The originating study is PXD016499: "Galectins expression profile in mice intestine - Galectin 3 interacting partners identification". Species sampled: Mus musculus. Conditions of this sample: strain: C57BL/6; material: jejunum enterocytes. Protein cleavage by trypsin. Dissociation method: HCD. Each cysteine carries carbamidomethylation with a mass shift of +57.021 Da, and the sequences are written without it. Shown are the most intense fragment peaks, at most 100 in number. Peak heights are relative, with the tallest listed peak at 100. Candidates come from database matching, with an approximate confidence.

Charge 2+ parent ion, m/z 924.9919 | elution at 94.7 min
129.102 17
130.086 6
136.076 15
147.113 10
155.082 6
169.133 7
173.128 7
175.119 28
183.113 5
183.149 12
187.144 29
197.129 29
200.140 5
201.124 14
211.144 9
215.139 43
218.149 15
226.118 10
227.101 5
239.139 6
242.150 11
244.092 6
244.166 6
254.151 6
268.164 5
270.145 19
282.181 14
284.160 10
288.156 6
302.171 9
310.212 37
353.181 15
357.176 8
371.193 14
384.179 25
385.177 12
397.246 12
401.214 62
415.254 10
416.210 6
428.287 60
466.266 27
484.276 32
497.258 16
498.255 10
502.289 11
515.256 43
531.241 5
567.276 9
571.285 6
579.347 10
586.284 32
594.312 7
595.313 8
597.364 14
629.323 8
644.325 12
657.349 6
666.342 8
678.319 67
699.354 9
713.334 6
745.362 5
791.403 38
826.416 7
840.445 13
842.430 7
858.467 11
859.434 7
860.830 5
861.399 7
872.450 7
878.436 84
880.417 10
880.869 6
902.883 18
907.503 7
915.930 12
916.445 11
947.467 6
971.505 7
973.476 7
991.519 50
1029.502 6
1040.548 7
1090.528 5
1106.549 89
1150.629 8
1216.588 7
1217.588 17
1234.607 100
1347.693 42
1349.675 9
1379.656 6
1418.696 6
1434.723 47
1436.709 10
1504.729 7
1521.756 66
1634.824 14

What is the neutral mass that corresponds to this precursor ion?
(m/z − 1.00728) × 2 = 1847.969 Da.

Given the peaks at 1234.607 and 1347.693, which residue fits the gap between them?
Measured gap 113.086 versus residue mass 113.084: a match to leucine or isoleucine (L/I).

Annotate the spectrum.
175.119 → y1
401.214 → y3
515.256 → y4
678.319 → y5
791.403 → y6
878.436 → y7
991.519 → y8
1106.549 → y9
1234.607 → y10
1347.693 → y11
1434.723 → y12
1521.756 → y13
1634.824 → y14
215.139 → b2
415.254 → b4
502.289 → b5
1216.588 → y10-H2O
1217.588 → y10-NH3
1504.729 → y13-NH3
859.434 → y15-H2O^2
197.129 → b2-H2O
310.212 → b3-H2O
397.246 → b4-H2O
484.276 → b5-H2O
597.364 → b6-H2O
840.445 → b8-H2O
187.144 → a2
173.128 → IS-CO internal
183.113 → IS-H2O internal
201.124 → IS internal
227.101 → PE internal
242.150 → LQ internal
244.092 → QD internal
270.145 → ISS-H2O internal
284.160 → TIS-H2O internal
288.156 → ISS internal
302.171 → TIS internal
357.176 → LQD internal
416.210 → SSLQ internal
136.076 → imm. Y

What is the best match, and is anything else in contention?
ITISSLQDLSIYNPER
Assignment confidence: secure
Close rivals: none

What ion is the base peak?
m/z 1234.607 represents y10, namely the last 10 residues (QDLSIYNPER), charge 1+.

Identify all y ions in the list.
y1, y3, y4, y5, y6, y7, y8, y9, y10, y11, y12, y13 and y14.

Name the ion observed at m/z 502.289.
Ion: b5. m/z: 502.289. Corresponds to the first 5 residues (ITISS), charge 1+.